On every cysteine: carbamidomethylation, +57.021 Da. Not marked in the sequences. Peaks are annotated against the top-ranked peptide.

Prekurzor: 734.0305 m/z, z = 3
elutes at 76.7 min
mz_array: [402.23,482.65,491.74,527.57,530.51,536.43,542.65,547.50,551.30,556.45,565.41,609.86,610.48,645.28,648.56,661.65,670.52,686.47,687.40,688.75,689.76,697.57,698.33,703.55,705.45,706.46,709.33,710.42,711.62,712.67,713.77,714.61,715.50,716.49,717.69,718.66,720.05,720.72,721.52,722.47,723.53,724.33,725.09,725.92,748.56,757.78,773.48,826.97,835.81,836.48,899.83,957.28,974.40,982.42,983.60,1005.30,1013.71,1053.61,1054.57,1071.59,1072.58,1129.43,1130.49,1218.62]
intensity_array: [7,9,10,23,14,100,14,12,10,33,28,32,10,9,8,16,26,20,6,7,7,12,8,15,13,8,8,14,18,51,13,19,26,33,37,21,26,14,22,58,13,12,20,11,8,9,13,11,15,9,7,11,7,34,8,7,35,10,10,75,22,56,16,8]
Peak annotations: 402.23 is y3 +NIR, 530.51 is y4 +Q, 686.47 is y6 +GV, 773.48 is y7 +S, 974.40 is y9 +SN, 1071.59 is y10 +P, 536.43 is y10^2, 1218.62 is y11 +F, 609.86 is y11^2, 645.28 is y12^2 +A, 982.42 is b10, 491.74 is b10^2, 1129.43 is b11 +F, 565.41 is b11^2, 714.61 is b14^2 +PSN, 757.78 is b15^2 +S, 835.81 is b17^2 +GV, 899.83 is b18^2 +Q, 957.28 is b19^2 +N, 1013.71 is b20^2 +I, 556.45 is b11-18^2, 648.56 is b13-18^2, 705.45 is b14-18^2, 826.97 is b17-18^2, 687.40 is y6 isotope, 983.60 is b10 isotope, 1072.58 is y10 isotope, 1130.49 is b11 isotope
Match: DSHNSIGSIAFPSNSGVQNIR - 99%
Mods: none
Precursor error: +1.3 ppm
Explained intensity: 50%
Taxon: Saccharomyces cerevisiae

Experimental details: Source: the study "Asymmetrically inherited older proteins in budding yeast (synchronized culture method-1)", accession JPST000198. Taxonomy: Saccharomyces cerevisiae. Conditions of this sample: material: daughter cells; treatment: alpha-factor synchronization; time: one cell cycle after G1 release; fraction: fraction 16. Proteins were cut into peptides with trypsin. Instrument | LTQ Orbitrap. Fragment m/z values are accurate only to about 0.5.